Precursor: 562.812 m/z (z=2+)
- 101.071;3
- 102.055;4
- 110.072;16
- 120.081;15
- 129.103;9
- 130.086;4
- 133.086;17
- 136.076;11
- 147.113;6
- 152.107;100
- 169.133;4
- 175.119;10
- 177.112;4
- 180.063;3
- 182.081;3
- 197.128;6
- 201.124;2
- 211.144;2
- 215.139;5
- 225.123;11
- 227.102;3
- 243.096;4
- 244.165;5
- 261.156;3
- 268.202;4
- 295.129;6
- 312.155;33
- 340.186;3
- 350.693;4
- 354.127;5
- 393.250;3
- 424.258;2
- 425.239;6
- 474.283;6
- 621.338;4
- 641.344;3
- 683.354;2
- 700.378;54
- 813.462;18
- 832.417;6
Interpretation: DK(cr)LPELWR
Confidence: 95%
Molecular formula: C53H81N13O14
Backbone bonds with an ion: 4 of 7
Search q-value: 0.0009
Precursor neutral mass: 1123.609 Da
Peaks accounted for: 175.119 (y1); 474.283 (y3); 700.378 (y5); 350.693 (y5++); 813.462 (y6); 312.155 (b2); 425.239 (b3); 683.354 (y5-NH3); 295.129 (b2-NH3); 340.186 (internal-LPE); 102.055 (immonium E)

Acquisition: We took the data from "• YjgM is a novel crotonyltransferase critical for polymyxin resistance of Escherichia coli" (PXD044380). Taxon: Escherichia coli. Recorded for this sample: material: whole-cell protein; genotype: wild type; extract: crotonyl-lysine peptide enrichment. The peptides result from digestion with trypsin. Acquisition details: instrument Q Exactive, fragmentation HCD.